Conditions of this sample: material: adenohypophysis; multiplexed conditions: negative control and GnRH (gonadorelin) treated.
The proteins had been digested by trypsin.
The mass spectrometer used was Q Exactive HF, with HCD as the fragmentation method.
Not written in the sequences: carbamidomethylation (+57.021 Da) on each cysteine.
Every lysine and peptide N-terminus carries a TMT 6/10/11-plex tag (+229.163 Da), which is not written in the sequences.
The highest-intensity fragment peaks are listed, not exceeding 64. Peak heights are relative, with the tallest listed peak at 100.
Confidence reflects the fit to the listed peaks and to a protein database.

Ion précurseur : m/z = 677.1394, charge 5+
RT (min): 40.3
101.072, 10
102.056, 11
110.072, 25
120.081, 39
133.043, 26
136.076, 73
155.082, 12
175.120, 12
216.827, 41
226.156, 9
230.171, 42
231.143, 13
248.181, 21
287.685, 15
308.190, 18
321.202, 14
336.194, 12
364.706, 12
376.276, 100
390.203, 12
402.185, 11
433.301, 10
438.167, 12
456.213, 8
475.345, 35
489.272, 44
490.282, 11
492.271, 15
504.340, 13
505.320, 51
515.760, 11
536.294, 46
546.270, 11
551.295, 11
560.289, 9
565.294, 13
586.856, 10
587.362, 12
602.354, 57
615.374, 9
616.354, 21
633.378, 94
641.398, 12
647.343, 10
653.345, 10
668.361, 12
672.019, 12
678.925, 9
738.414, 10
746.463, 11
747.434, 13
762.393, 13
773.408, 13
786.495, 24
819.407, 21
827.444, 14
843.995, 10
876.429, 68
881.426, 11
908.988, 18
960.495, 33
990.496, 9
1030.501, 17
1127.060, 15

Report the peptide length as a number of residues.
Its length is 23 residues.

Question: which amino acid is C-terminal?
Lysine [K].

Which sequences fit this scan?
CVICGGPGVSDAYYCKECTIQEK - 99%

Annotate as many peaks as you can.
101.072	immonium Q
102.056	immonium E
133.043	immonium C(cam)
136.076	immonium Y
155.082	int GP
230.171	whole tag
308.190	y3-H2O^2+
376.276	y1
390.203	b1
456.213	int PGVSD
489.272	b2
505.320	y2
560.289	y7-NH3^2+
602.354	b3
615.374	y3-H2O
616.354	y3-NH3
633.378	y3
647.343	int CKE
738.414	y8-H2O^2+
746.463	y4
747.434	y8^2+
762.393	b4
819.407	b5
827.444	y9^2+
876.429	b6
908.988	y10^2+
990.496	y11^2+
1030.501	b8
1127.060	y14^2+